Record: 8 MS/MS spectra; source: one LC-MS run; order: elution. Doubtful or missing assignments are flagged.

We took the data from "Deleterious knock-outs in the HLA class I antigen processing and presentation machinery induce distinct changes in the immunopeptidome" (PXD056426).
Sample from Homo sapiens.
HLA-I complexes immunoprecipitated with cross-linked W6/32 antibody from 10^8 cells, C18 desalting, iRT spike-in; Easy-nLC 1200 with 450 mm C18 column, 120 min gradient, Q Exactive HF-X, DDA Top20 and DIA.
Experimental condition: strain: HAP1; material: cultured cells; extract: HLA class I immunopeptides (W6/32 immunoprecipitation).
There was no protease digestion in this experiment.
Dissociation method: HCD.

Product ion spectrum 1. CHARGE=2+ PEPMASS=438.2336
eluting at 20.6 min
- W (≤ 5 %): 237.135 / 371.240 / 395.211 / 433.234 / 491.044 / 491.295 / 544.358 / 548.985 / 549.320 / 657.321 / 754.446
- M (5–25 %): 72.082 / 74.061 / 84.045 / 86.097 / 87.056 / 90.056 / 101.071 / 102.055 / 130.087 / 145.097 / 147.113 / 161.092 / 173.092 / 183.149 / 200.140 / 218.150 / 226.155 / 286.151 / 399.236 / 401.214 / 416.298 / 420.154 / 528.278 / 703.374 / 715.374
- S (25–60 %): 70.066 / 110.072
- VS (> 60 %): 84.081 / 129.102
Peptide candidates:
* TAIRSGEAA (good, 90%)
Mods: none; Cleavages seen: 3 of 8; Neutral mass: 874.453 Da
Identified fragments:
Imm-E: 102.055
Imm-L/I: 86.097
a(2)+: 145.097
Imm-E-H2O: 84.045
y(1)+: 90.056
b(2)+: 173.092
a(1)+: 74.061
y(2)+: 161.092
b(7)+: 715.374
y(7)+: 703.374

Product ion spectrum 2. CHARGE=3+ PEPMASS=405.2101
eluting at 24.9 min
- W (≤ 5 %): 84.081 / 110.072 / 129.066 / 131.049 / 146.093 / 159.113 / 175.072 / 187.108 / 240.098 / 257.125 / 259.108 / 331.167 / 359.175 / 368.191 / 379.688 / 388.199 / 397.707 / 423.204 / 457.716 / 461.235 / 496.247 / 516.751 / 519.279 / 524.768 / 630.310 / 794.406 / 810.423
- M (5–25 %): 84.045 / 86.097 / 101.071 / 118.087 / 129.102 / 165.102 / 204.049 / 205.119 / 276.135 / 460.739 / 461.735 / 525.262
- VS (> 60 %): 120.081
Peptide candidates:
* FQQPRHQSSV (firm, 99%)
Mods: none; Cleavages seen: 6 of 9; Neutral mass: 1212.608 Da
Identified fragments:
Imm-F: 120.081
y(1)+: 118.087
Imm-Q: 101.071
b(2)+: 276.135
y(2)+: 205.119
Imm-Q-NH3: 84.045
y(9)-NH3++: 525.262
y(8)-H2O++: 460.739
b(7)++: 461.735
y(7)+: 810.423
y(9)-H2O++: 524.768
y(8)-NH3++: 461.235
Imm-H: 110.072
b(2)-NH3+: 259.108
b(6)++: 397.707
internal SS: 175.072
b(6)+: 794.406
internal QQ: 257.125
internal QPRH: 519.279
b(8)-H2O++: 496.247
y(2)-H2O+: 187.108

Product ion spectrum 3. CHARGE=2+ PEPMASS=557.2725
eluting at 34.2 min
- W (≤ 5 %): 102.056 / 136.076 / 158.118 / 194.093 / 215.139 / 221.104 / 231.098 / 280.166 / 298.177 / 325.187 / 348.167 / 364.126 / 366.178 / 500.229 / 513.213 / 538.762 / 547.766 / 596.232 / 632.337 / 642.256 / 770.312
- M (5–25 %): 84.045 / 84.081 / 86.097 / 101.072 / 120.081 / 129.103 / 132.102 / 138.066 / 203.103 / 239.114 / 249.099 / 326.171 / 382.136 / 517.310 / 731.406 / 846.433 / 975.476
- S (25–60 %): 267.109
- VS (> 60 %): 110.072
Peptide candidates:
* TETVNHHYL (fair, 70%)
Neutral mass: 1112.530 Da
Identified fragments:
Imm-H: 110.072
Imm-L/I: 86.097
a(2)+: 203.103
y(1)+: 132.102
Imm-E-H2O: 84.045
Imm-Y: 136.076
b(2)+: 231.098
Imm-E: 102.056

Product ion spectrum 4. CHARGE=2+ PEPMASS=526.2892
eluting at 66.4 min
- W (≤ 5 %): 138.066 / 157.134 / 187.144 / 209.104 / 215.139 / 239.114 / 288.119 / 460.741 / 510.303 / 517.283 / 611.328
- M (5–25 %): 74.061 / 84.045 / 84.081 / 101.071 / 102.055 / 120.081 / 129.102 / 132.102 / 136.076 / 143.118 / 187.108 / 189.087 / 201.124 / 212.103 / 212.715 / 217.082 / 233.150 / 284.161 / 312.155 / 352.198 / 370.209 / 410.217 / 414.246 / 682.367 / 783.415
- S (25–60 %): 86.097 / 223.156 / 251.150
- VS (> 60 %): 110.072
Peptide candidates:
* HLFNVAHTL (firm, 99%)
Mods: none; Cleavages seen: 5 of 8; Neutral mass: 1050.564 Da
Identified fragments:
Imm-H: 110.072
Imm-L/I: 86.097
a(2)+: 223.156
b(2)+: 251.150
b(6)+: 682.367
Imm-F: 120.081
y(1)+: 132.102
y(3)-H2O+: 352.198
y(3)+: 370.209
b(7)++: 410.217
y(7)-H2O+: 783.415
Imm-T: 74.061
y(2)+: 233.150
b(8)++: 460.741
internal HT: 239.114
p-H2O++: 517.283
internal AH: 209.104
y(2)-H2O+: 215.139
b(5)+: 611.328

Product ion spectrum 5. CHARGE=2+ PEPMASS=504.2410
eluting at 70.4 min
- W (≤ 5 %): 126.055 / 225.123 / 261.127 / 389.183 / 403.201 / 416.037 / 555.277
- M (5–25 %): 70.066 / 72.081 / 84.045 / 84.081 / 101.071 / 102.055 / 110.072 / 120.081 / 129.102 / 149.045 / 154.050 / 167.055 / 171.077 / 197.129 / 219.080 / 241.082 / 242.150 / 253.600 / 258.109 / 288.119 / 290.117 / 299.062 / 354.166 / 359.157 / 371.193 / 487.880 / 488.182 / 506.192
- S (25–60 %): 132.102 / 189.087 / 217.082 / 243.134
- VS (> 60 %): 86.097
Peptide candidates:
* SEAAM(ox)LQEL (firm, 99%)
Mods: oxidation on M5; Cleavages seen: 5 of 8; Neutral mass: 1006.467 Da
Identified fragments:
Imm-L/I: 86.097
y(1)+: 132.102
y(2)-H2O+: 243.134
a(2)+: 189.087
b(2)+: 217.082
Imm-E: 102.055
Imm-E-H2O: 84.045
b(5)+: 506.192
internal AAM(ox): 290.117
b(3)+: 288.119
Imm-Q: 101.071
y(3)-H2O+: 371.193
b(4)+: 359.157
internal AM(ox): 219.080
internal QE: 258.109
b(5)-H2O+: 488.182
internal LQ: 242.150
internal AAM(ox)L: 403.201
b(6)-CH4SO+: 555.277
internal M(ox)L: 261.127
internal M(ox)LQ: 389.183

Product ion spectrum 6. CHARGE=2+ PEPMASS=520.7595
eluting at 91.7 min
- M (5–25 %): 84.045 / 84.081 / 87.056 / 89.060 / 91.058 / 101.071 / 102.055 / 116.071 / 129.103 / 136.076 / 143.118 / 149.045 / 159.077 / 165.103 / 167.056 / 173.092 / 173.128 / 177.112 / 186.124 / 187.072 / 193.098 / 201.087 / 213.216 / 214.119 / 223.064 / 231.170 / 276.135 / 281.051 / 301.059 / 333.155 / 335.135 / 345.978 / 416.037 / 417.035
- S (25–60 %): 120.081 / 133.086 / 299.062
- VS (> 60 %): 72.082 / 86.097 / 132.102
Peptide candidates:
* AEFQGYNVL (good, 90%)
Mods: none; Cleavages seen: 3 of 8; Neutral mass: 1039.504 Da
Identified fragments:
Imm-L/I: 86.097
Imm-V: 72.082
y(1)+: 132.102
Imm-F: 120.081
b(2)+: 201.087
Imm-Y: 136.076
internal FQ: 276.135
a(2)+: 173.092
Imm-N: 87.056
internal NV-CO: 186.124
internal GYN: 335.135
internal NV: 214.119
Imm-E: 102.055
Imm-E-H2O: 84.045
Imm-Q: 101.071
y(2)+: 231.170
internal FQG: 333.155

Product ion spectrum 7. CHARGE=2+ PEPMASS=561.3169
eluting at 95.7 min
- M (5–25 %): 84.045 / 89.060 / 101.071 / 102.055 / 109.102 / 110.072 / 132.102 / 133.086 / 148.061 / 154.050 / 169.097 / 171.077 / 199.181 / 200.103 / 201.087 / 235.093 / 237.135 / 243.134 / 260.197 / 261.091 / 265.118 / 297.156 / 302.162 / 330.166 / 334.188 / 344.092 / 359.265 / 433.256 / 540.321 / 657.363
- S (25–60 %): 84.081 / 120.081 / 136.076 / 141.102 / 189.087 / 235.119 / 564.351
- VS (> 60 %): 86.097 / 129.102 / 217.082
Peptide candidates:
* SEILDPHVVL (good, 90%)
Mods: none; Cleavages seen: 4 of 9; Neutral mass: 1120.619 Da
Identified fragments:
Imm-L/I: 86.097
b(2)+: 217.082
a(2)+: 189.087
y(5)+: 564.351
internal PHV: 334.188
Imm-E-H2O: 84.045
y(1)+: 132.102
Imm-H: 110.072
b(3)+: 330.166
Imm-E: 102.055
internal PHVV: 433.256

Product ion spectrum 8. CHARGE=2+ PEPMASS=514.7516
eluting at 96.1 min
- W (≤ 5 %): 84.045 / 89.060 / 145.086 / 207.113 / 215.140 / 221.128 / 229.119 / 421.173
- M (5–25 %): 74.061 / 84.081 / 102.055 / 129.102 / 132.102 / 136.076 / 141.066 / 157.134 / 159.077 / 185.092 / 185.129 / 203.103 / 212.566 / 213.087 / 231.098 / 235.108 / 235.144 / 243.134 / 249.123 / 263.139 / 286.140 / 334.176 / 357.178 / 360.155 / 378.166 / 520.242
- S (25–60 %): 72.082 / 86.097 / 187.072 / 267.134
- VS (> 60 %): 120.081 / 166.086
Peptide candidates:
* GEVYAIETF (firm, 99%)
Mods: none; Cleavages seen: 5 of 8; Neutral mass: 1027.489 Da
Identified fragments:
y(1)+: 166.086
Imm-F: 120.081
Imm-L/I: 86.097
Imm-V: 72.082
b(2)+: 187.072
y(2)+: 267.134
Imm-T: 74.061
a(2)+: 159.077
b(3)+: 286.140
Imm-E: 102.055
Imm-Y: 136.076
internal ET-H2O: 213.087
internal YA: 235.108
internal ET: 231.098
internal AI-CO: 157.134
internal VYA: 334.176
internal VY: 263.139
internal ET-CO: 203.103
y(3)-H2O+: 378.166
internal IE: 243.134
internal AI: 185.129
y(2)-H2O+: 249.123
b(5)+: 520.242
internal VY-CO: 235.144
Imm-E-H2O: 84.045
internal EV: 229.119
internal YA-CO: 207.113
internal IE-CO: 215.140